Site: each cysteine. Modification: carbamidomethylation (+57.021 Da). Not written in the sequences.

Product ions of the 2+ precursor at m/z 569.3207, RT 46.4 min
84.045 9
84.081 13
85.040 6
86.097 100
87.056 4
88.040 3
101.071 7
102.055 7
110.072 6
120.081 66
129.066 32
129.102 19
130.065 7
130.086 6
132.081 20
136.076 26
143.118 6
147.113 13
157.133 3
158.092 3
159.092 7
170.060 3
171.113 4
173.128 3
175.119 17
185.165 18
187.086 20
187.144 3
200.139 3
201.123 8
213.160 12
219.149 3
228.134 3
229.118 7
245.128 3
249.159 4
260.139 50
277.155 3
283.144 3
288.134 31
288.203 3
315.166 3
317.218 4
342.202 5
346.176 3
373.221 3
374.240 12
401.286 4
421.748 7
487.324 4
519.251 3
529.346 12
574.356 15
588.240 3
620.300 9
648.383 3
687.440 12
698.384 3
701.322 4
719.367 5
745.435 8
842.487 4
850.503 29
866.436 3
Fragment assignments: y(1) +K (147.113) | y(3) +GI (317.218) | y(4) +G (374.240) | y(5) +I (487.324) | y(6) +S (574.356) | y(7) +L (687.440) | y(8) +Y (850.503) | b(2) +TW (288.134) | y(1)-H2O (129.102) | y(1)-NH3 (130.086) | a(2) (260.139) | int IG-CO (143.118) | int IG (171.113) | int LS-CO (173.128) | int LS (201.123) | int IGG (228.134) | int YL-CO (249.159) | int YL (277.155) | int SIGG (315.166) | imm. K-NH3 (84.081) | imm. L/I (86.097) | imm. Y (136.076) | imm. W (159.092)
Call: TWYLSIGGIK
How sure: 99%
Mods: none; Precursor error: +3.4 ppm; Cleavages seen: 7 of 9; Observed mass: 1136.627 Da

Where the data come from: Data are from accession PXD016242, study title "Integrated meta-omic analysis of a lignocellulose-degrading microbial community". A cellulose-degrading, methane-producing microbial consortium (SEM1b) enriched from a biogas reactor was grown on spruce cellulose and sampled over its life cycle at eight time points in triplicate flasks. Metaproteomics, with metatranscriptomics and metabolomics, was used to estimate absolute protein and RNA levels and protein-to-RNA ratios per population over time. Experimental condition: organism: SEM1b microbial consortium (Ruminiclostridium thermocellum, Coprothermobacter proteolyticus, Methanothermobacter thermautotrophicus and others); material: cells from culture; medium: spruce cellulose medium; time: 23 h. Cleavage enzyme: trypsin. Fragmentation was carried out by HCD, with Q Exactive as the instrument.